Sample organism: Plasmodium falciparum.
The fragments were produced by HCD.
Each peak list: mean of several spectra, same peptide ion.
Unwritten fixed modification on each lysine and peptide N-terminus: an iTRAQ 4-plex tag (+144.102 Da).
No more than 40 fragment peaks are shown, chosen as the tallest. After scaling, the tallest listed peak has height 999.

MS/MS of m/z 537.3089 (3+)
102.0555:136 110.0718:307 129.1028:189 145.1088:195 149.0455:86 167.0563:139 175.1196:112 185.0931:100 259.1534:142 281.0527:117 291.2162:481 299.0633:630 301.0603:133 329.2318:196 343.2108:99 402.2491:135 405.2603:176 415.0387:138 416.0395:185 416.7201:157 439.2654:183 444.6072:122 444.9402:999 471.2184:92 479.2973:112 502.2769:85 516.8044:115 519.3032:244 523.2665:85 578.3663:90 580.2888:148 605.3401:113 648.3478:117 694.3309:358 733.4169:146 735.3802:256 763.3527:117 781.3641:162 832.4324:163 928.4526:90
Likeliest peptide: NTNETTEIKK
Posterior probability: 60%
Fragment assignments: imm E = 102.06 | cleaved tag = 145.11 | b1 = 259.15 | y1 = 291.22